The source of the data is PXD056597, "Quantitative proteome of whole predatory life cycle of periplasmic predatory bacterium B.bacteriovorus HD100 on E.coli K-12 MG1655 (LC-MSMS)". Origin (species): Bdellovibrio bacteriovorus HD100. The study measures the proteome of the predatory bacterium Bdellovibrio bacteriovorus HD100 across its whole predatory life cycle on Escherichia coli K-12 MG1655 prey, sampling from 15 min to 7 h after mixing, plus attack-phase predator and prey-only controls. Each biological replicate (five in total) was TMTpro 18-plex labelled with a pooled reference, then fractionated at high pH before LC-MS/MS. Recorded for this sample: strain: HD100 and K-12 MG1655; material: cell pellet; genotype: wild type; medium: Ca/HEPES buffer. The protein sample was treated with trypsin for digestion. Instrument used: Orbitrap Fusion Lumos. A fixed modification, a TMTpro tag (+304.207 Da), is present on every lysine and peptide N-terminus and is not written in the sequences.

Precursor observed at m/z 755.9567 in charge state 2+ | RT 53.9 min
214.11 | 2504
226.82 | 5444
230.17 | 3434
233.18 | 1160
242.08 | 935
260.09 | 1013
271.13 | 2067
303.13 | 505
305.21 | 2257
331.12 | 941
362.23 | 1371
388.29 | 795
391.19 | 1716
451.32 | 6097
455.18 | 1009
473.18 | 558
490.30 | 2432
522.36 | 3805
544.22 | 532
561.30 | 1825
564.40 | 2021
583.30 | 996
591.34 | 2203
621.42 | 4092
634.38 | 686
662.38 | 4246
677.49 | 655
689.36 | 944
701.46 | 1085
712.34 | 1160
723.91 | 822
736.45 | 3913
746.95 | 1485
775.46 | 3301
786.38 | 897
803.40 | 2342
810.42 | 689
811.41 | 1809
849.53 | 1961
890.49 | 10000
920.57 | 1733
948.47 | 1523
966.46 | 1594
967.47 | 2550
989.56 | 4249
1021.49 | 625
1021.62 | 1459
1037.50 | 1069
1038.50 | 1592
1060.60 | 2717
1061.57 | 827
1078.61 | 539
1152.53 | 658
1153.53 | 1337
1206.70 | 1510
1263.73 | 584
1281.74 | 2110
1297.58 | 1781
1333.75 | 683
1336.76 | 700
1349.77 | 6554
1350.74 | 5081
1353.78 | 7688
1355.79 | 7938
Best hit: GQTALDVAK, firm, 99%
Formula: C54[13C]14H117N13[15N]4O20 | Calculated mass: 1509.9012 Da | Share of listed intensity explained: 41% | Cleavages seen: 8 of 8 | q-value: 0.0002 | From protein: Uncharacterized protein (Bd3460, Q6MHS9) | Protein positions: 197-205
Fragment matches: 451.32 is y1, 522.36 is y2, 621.42 is y3, 736.45 is y4, 849.53 is y5, 920.57 is y6, 1021.62 is y7, 362.23 is b1, 490.30 is b2, 591.34 is b3, 662.38 is b4, 775.46 is b5, 890.49 is b6, 989.56 is b7, 1060.60 is b8, 634.38 is a4, 746.95 is parent-H2O++, 305.21 is cleaved tag
Likely also present: YDEVHLK [z=2] - 564.40 is y2, 583.30 is b2, 701.46 is y3, 712.34 is b3, 811.41 is b4, 948.47 is b5